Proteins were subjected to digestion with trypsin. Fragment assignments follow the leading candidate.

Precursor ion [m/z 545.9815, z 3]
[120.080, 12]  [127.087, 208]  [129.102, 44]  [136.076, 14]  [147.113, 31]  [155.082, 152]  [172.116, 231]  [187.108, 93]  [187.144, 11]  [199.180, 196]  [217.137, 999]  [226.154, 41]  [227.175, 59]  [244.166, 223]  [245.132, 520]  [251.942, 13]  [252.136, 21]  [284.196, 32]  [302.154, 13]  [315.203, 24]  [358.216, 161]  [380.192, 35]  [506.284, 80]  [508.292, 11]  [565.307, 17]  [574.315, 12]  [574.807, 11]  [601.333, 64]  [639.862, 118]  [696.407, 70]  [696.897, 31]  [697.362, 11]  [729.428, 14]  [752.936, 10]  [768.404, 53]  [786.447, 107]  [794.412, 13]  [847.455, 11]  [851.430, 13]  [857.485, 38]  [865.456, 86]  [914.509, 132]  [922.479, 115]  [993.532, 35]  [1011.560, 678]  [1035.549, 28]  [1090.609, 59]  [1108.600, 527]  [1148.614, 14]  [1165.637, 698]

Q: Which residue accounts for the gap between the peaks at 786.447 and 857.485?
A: Observed difference: 71.038. Matching residue: alanine (A). Residue mass: 71.037.

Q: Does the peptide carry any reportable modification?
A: None to report.

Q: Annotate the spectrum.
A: y1 = 147.113 | y2 = 244.166 | y3 = 315.203 | y6 = 601.333 | y7 = 729.428 | y8 = 786.447 | y9 = 857.485 | y10 = 914.509 | y11 = 1011.560 | y11^2+ = 506.284 | y13 = 1165.637 | y14^2+ = 639.862 | y15^2+ = 696.407 | b2 = 245.132 | b3 = 358.216 | y1-H2O = 129.102 | y2-H2O = 226.154 | y12-H2O = 1090.609 | y13-NH3 = 1148.614 | y13-H2O^2+ = 574.315 | y13-NH3^2+ = 574.807 | a2 = 217.137 | int GP-CO = 127.087 | int GP = 155.082 | int IL-CO = 199.180 | int IL = 227.175 | int GPP = 252.136 | int LIG = 284.196 | int PPGAG = 380.192 | int PPGAGK = 508.292

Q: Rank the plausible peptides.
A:
1) MILIGPPGAGKGTQAPK, probability 99%

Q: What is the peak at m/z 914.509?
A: Peak m/z 914.509 -> y10: the last 10 residues (GAGKGTQAPK), charge 1+.

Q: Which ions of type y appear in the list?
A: y1, y2, y3, y6, y7, y8, y9, y10, y11, y13, y14 and y15.

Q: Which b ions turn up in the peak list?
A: b2 and b3.